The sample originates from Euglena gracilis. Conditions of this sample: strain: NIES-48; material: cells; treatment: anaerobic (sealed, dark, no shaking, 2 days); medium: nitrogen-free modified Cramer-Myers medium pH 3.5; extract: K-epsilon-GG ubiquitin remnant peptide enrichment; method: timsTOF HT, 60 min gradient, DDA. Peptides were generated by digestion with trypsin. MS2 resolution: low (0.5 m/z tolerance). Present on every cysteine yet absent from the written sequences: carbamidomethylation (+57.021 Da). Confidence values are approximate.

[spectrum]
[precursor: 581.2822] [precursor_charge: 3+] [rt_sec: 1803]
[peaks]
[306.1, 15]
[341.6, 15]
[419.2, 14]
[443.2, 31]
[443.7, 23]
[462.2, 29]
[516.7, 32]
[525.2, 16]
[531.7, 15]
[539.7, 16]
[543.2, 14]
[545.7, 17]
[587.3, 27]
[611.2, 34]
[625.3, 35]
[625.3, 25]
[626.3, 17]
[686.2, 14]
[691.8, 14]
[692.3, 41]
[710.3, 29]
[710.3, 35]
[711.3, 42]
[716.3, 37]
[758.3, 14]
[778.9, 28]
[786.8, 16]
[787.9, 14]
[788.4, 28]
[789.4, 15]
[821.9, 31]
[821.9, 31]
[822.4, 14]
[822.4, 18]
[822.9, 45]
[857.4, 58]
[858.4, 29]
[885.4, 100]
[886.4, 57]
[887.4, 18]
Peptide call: VSAEHSVFPYYTVDK, confident, 99%
Elemental formula: C81H116N18O25; Monoisotopic mass: 1740.8359 Da; Precursor mass error: -6.4 ppm; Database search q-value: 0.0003; Measured neutral mass: 1740.825 Da; Order not shown by the fragments: A3-S6, V13-K15
Annotated peaks:
mz,ion
885.4,y(7)+
857.4,b(8)+
886.4,y(7)+ isotope
710.3,b(7)+
625.3,y(5)+
611.2,b(6)+
516.7,y(8)++
821.9,y(14)++
443.2,y(7)++
858.4,b(8)+ isotope
462.2,y(4)+
788.4,y(6)+
778.9,y(13)++
306.1,b(6)++
789.4,y(6)+ isotope
691.8,b(12)++